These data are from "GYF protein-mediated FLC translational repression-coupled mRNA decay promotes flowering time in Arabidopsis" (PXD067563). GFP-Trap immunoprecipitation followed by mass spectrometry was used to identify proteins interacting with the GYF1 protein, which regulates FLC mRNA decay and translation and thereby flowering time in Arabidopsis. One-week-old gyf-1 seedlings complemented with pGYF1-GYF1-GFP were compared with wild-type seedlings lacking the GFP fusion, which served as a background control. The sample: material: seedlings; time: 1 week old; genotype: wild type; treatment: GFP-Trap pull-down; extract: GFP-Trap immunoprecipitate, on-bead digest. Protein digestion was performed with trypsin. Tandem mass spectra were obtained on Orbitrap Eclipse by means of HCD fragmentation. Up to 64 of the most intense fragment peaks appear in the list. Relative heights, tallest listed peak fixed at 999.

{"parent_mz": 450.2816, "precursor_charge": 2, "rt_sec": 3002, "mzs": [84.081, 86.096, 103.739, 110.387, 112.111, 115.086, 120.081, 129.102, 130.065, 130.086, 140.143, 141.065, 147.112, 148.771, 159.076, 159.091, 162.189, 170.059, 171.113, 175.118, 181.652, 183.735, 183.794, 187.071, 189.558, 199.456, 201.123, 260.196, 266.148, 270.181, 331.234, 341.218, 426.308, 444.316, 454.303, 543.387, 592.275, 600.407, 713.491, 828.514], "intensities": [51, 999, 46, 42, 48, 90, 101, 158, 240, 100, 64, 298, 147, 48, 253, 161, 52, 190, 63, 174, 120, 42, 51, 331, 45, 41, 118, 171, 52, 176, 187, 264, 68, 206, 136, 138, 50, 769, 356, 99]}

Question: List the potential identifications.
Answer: ADLGVLALK (99%)

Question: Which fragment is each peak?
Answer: [(86.096, "immonium L/I"), (600.407, "y6"), (713.491, "y7"), (187.071, "b2"), (341.218, "int GVLA"), (159.076, "a2"), (444.316, "y4"), (331.234, "y3"), (270.181, "int LGV"), (260.196, "y2"), (129.102, "y1-H2O"), (147.112, "y1"), (543.387, "y5"), (130.086, "y1-NH3"), (828.514, "y8"), (426.308, "y4-H2O"), (171.113, "int LG"), (84.081, "immonium K-NH3")]

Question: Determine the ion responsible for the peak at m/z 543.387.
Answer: The peak at m/z 543.387 belongs to y5, i.e. the last 5 residues (VLALK), charge 1+.

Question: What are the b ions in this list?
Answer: b2.

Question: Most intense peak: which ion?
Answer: The ion observed at m/z 86.096 is immonium L/I. It represents the immonium ion of leucine or isoleucine.

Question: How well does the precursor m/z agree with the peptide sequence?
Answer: Calculated m/z: 450.2817; error: -0.1 ppm.